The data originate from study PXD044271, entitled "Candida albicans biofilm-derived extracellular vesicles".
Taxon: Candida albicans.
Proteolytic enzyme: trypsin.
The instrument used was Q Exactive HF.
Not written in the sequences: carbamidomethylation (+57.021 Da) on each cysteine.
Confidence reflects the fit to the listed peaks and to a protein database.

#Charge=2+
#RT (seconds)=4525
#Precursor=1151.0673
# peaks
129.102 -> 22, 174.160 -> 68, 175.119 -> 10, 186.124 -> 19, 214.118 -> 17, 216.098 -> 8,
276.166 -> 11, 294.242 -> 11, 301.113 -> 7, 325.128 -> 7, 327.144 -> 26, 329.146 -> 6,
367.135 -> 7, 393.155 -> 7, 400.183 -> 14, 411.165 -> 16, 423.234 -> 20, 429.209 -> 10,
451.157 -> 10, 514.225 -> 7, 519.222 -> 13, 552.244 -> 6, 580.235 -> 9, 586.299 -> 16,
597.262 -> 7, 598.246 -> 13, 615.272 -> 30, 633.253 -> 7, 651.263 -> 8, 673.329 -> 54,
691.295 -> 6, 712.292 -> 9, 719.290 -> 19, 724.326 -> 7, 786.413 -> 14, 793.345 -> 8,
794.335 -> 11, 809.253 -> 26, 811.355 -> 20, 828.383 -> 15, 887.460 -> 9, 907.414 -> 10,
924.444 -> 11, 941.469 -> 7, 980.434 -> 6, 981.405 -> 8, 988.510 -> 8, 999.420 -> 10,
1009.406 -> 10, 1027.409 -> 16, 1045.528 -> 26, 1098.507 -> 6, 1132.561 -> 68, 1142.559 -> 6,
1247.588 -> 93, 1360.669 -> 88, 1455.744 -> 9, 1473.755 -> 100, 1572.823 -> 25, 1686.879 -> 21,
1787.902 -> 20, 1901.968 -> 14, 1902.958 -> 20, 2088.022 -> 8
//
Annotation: {"y1": 175.119, "y2": 276.166, "y3": 423.234, "y4": 586.299, "y5": 673.329, "y6": 786.413, "y7": 887.460, "y8": 988.510, "y9": 1045.528, "y10": 1132.561, "y11": 1247.588, "y12": 1360.669, "y13": 1473.755, "y14": 1572.823, "y15": 1686.879, "y16": 1787.902, "y17": 1901.968, "y19": 2088.022, "b2": 214.118, "b3": 329.146, "b4": 400.183, "b5": 514.225, "b6": 615.272, "b8": 828.383, "b9": 941.469, "y13-H2O": 1455.744, "b6-H2O": 597.262, "b6-NH3": 598.246, "b7-NH3": 712.292, "b8-NH3": 811.355, "b9-NH3": 924.444, "a2": 186.124, "precursor-NH3²⁺": 1142.559, "NT internal": 216.098, "DAN internal": 301.113, "NTNV internal": 429.209, "y17+i": 1902.958}
Assignment: NVDANTNVLLDSGTTISYFTR 99%
Theoretical neutral mass: 2300.1285 Da; Precursor mass error: -3.7 ppm; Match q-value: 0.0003; Observed mass: 2300.120 Da